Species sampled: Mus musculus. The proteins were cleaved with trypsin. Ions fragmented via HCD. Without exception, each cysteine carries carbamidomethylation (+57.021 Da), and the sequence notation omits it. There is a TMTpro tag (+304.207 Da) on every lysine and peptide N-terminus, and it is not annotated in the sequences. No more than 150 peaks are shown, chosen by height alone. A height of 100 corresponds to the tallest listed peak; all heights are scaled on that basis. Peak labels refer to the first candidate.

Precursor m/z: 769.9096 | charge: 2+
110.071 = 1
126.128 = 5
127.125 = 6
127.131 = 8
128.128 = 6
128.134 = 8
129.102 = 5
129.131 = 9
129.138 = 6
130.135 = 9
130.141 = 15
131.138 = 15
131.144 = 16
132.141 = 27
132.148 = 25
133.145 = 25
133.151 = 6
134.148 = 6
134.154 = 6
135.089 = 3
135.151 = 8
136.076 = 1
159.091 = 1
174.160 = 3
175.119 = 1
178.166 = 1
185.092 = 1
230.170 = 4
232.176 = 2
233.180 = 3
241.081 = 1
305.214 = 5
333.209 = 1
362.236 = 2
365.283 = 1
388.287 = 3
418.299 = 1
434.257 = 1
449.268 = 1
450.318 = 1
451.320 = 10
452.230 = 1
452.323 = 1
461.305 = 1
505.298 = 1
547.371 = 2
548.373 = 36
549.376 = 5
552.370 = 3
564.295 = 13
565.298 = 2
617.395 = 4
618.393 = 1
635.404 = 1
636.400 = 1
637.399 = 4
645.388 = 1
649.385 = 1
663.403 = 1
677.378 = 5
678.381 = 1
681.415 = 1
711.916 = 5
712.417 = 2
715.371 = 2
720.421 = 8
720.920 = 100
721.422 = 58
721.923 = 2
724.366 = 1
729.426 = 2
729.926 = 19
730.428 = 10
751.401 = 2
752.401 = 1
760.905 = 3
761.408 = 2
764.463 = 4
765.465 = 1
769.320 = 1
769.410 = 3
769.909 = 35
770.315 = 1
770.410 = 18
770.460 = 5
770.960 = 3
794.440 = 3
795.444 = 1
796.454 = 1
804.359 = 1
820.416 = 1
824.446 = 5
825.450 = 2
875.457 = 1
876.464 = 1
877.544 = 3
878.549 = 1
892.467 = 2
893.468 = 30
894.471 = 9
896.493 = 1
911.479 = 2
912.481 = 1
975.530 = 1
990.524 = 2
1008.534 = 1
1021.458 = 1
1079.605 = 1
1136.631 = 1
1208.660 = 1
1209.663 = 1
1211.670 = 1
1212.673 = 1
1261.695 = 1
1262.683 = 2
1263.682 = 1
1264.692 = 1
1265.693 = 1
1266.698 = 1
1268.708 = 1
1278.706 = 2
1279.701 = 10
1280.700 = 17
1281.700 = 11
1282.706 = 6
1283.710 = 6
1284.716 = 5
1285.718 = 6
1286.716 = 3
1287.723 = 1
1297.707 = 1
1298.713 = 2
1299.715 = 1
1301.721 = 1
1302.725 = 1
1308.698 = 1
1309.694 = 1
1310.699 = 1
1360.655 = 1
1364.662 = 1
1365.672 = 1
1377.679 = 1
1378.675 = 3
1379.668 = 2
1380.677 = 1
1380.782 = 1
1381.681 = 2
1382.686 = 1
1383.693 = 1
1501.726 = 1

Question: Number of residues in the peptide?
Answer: The peptide has 8 residues.

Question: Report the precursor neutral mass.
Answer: The calculation (m/z − 1.00728) × 2 returns 1537.805 Da.

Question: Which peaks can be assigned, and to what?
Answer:
451.320: y1
548.373: y2
715.371: y3
975.530: y5
362.236: b1
449.268: b2
564.295: b3
677.378: b4
824.446: b5
617.395: y3-H3PO4
764.463: y4-H3PO4
877.544: y5-H3PO4
1079.605: y7-H3PO4
893.468: b6-H3PO4
990.524: b7-H3PO4
649.385: a4
796.454: a5
720.920: precursor-H3PO4²⁺
760.905: precursor-H2O²⁺
769.909: precursor²⁺
305.214: cleaved tag
126.128: tag reporter
127.125: tag reporter
127.131: tag reporter
128.128: tag reporter
128.134: tag reporter
129.131: tag reporter
129.138: tag reporter
130.135: tag reporter
130.141: tag reporter
131.138: tag reporter
131.144: tag reporter
132.141: tag reporter
132.148: tag reporter
133.145: tag reporter
133.151: tag reporter
134.148: tag reporter
134.154: tag reporter
135.151: tag reporter
452.323: y1 isotope
549.376: y2 isotope
565.298: b3 isotope
618.393: y3-H3PO4 isotope
678.381: b4 isotope
721.422: precursor-H3PO4²⁺ isotope
721.923: precursor-H3PO4²⁺ 2nd isotope
761.408: precursor-H2O²⁺ isotope
765.465: y4-H3PO4 isotope
770.410: precursor²⁺ isotope
825.450: b5 isotope
878.549: y5-H3PO4 isotope
894.471: b6-H3PO4 isotope

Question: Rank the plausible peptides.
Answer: GSDLFS(ph)PK - high

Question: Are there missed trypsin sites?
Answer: Zero missed sites.

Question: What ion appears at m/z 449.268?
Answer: The peak at m/z 449.268 comes from b2, that is, the first 2 residues (GS), charge 1+.

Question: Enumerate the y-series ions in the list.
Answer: y1, y2, y3 and y5.

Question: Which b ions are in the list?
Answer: b1, b2, b3, b4 and b5.